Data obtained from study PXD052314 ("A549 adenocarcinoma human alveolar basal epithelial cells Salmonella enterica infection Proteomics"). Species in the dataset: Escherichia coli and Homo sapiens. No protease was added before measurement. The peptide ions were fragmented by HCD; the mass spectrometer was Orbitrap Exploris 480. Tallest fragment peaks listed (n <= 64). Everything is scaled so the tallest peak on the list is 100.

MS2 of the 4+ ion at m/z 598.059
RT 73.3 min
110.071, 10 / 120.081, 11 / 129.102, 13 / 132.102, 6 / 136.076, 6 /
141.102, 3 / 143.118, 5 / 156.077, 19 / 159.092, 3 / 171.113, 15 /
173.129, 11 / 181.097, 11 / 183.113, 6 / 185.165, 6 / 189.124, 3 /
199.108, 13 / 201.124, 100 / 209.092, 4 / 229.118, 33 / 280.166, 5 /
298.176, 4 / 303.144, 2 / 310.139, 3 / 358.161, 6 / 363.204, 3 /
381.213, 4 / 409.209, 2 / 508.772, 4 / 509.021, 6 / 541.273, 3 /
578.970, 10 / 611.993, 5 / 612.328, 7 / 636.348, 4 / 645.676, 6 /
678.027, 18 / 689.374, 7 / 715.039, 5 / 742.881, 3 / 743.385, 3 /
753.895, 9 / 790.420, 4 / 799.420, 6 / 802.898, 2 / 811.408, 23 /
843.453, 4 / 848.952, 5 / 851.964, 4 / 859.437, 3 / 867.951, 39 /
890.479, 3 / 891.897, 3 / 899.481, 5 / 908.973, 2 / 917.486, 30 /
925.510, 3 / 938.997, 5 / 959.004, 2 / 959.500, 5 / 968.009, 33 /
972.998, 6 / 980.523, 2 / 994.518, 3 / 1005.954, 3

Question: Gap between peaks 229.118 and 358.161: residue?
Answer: Difference 129.043, in line with glutamate (E) (residue mass 129.043).

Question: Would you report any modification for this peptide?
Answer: None to report.

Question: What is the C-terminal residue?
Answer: H, histidine.

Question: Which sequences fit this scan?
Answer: DLEPTVIDEVRTGTYRQLFH
ID confidence: near certain, 99%

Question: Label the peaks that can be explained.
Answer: 156.08 [y1], 303.14 [y2], 689.37 [y11 2+], 753.90 [y12 2+], 811.41 [y13 2+], 541.27 [y13 3+], 867.95 [y14 2+], 578.97 [y14 3+], 917.49 [y15 2+], 611.99 [y15 3+], 968.01 [y16 2+], 645.68 [y16 3+], 678.03 [y17 3+], 508.77 [y17 4+], 229.12 [b2], 358.16 [b3], 802.90 [y13-NH3 2+], 859.44 [y14-NH3 2+], 908.97 [y15-NH3 2+], 959.00 [y16-H2O 2+], 959.50 [y16-NH3 2+], 201.12 [a2], 171.11 [internal PT-CO], 181.10 [internal PT-H2O], 199.11 [internal PT], 280.17 [internal PTV-H2O], 298.18 [internal PTV], 110.07 [imm H], 120.08 [imm F], 136.08 [imm Y], 509.02 [y17 4+ 13C], 612.33 [y15 3+ 13C]